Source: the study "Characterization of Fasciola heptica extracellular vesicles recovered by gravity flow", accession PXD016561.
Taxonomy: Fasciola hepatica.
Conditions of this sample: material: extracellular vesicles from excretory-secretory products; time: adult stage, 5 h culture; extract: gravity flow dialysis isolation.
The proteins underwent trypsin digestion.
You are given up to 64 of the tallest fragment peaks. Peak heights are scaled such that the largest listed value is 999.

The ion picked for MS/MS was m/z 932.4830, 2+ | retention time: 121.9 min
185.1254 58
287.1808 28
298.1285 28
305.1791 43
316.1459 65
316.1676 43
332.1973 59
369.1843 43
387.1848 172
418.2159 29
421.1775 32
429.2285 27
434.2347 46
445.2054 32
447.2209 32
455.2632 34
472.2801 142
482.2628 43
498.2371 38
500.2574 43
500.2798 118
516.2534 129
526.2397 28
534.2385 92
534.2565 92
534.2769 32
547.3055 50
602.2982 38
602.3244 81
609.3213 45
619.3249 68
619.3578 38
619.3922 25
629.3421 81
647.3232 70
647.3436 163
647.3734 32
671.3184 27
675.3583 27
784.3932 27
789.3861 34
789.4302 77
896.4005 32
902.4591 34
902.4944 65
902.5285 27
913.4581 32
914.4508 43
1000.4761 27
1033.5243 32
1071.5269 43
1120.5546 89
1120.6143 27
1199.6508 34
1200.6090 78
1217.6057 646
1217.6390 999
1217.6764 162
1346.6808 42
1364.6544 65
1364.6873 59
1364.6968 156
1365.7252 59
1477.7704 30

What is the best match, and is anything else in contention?
ALSDLFPSMLNQLESAK
P(correct): 99%
Next best: nothing close

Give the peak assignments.
305.1791 -> y3 | 547.3055 -> y5 | 675.3583 -> y6 | 902.4944 -> y8 | 1033.5243 -> y9 | 1120.5546 -> y10 | 1217.6057 -> y11 | 609.3213 -> y11 2+ | 1364.6873 -> y12 | 1477.7704 -> y13 | 185.1254 -> b2 | 387.1848 -> b4 | 500.2798 -> b5 | 647.3436 -> b6 | 1200.6090 -> y11-NH3 | 1346.6808 -> y12-H2O | 482.2628 -> b5-H2O | 316.1459 -> internal-LSD | 429.2285 -> internal-LSDL | 671.3184 -> internal-PSMLNQ